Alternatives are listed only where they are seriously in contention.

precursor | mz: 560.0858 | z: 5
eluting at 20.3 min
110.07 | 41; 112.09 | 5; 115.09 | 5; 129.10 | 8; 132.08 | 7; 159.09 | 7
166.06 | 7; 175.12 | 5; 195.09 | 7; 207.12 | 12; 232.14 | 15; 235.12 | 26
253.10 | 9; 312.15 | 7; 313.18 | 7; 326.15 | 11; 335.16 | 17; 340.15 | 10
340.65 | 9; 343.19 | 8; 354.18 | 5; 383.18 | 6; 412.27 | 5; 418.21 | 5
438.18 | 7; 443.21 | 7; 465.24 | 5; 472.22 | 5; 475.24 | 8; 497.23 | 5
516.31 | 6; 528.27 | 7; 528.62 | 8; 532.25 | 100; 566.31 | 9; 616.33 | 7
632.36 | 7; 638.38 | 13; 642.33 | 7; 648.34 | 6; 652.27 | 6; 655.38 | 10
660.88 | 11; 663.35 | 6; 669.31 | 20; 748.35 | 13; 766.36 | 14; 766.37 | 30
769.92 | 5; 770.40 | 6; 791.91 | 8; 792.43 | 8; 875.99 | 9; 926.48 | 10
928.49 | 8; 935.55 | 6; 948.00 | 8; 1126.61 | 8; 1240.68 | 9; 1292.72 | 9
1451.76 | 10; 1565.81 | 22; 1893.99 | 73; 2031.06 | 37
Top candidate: WRGVRPTVRGTAMNPVDHPHGGGEGR [probable]
Molecular formula: C118H186N44O34S; Matched intensity: 61%; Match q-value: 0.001; Source protein: Large ribosomal subunit protein uL2 (rplB, P60424); Position in protein: 213-238; Precursor neutral mass: 2795.393 Da; Residues the ladder does not order: W1-R2, G3-R5, P6-N14, P15-V16, G23-E24
Ions assigned:
110.07 | 41 = immonium H; 112.09 | 5 = ?; 115.09 | 5 = ?; 129.10 | 8 = ?; 132.08 | 7 = ?; 159.09 | 7 = immonium W
166.06 | 7 = ?; 175.12 | 5 = y1; 195.09 | 7 = ?; 207.12 | 12 = ?; 232.14 | 15 = y2; 235.12 | 26 = HP internal
253.10 | 9 = ?; 312.15 | 7 = ?; 313.18 | 7 = ?; 326.15 | 11 = y7-18^2; 335.16 | 17 = y7^2; 340.15 | 10 = y10^3
340.65 | 9 = ?; 343.19 | 8 = b2; 354.18 | 5 = ?; 383.18 | 6 = b3-17; 412.27 | 5 = ?; 418.21 | 5 = y4
438.18 | 7 = ?; 443.21 | 7 = y9-18^2; 465.24 | 5 = ?; 472.22 | 5 = ?; 475.24 | 8 = ?; 497.23 | 5 = ?
516.31 | 6 = ?; 528.27 | 7 = b14^3; 528.62 | 8 = ?; 532.25 | 100 = y6; 566.31 | 9 = ?; 616.33 | 7 = ?
632.36 | 7 = ?; 638.38 | 13 = ?; 642.33 | 7 = ?; 648.34 | 6 = ?; 652.27 | 6 = y7-17; 655.38 | 10 = b5
660.88 | 11 = b12-17^2; 663.35 | 6 = ?; 669.31 | 20 = y7; 748.35 | 13 = y8-18; 766.36 | 14 = y8; 766.37 | 30 = ?
769.92 | 5 = ?; 770.40 | 6 = ?; 791.91 | 8 = b14^2; 792.43 | 8 = ?; 875.99 | 9 = ?; 926.48 | 10 = ?
928.49 | 8 = ?; 935.55 | 6 = ?; 948.00 | 8 = ?; 1126.61 | 8 = ?; 1240.68 | 9 = ?; 1292.72 | 9 = ?
1451.76 | 10 = b13-17; 1565.81 | 22 = b14-17; 1893.99 | 73 = b17; 2031.06 | 37 = b18

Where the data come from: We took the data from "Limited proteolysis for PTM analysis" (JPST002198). Digested with trypsin. MS used: TripleTOF 5600.